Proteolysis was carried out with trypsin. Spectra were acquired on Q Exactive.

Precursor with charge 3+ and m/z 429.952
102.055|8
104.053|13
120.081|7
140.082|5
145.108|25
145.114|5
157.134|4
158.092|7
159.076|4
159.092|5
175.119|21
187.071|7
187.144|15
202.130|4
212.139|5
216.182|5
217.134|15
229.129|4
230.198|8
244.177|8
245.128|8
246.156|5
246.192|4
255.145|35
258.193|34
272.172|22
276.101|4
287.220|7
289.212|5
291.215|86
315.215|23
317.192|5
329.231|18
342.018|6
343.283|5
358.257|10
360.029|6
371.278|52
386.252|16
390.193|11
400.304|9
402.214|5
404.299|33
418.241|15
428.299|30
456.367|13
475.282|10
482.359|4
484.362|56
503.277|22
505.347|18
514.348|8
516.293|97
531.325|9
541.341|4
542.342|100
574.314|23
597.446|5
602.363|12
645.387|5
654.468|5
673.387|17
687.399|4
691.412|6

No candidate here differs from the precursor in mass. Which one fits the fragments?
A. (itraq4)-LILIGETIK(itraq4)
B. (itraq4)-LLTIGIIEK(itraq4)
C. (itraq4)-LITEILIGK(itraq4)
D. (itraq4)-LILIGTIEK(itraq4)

Choice A, (itraq4)-LILIGETIK(itraq4). The b and y ion matches total 9 for A, 3 for B, 3 for C and 7 for D.

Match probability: 99%
Peak assignments:
291.22 y1
404.30 y2
505.35 y3
691.41 y5
258.19 b1
371.28 b2
484.36 b3
597.45 b4
654.47 b5
230.20 a1
343.28 a2
456.37 a3
102.06 E immonium
145.11 whole tag